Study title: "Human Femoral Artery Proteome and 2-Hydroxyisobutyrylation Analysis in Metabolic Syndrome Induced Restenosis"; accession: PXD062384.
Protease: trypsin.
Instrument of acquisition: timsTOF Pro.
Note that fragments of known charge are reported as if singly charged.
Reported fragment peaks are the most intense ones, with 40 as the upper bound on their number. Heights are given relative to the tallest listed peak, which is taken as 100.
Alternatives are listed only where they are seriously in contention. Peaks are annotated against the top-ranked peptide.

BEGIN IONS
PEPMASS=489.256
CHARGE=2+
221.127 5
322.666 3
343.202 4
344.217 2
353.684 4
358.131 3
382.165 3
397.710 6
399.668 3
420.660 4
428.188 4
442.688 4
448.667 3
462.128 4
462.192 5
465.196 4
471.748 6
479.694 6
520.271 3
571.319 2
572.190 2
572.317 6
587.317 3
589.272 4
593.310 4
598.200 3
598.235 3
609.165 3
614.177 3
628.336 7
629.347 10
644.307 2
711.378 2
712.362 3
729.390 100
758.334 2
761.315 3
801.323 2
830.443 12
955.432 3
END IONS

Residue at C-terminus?
Arginine (R)

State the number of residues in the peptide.
9 residues in total.

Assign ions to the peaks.
- y7, 729.390
- y8, 830.443
- y6, 628.336
- a2, 221.127
- y3, 343.202
- b5, 520.271
- y7-NH3, 712.362
- y5, 571.319
- y7-H2O, 711.378

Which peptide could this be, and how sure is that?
{"FTTGLDAPR": "99%"}

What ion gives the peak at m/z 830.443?
The ion observed at m/z 830.443 is y8. It represents the last 8 residues (TTGLDAPR), charge 1+.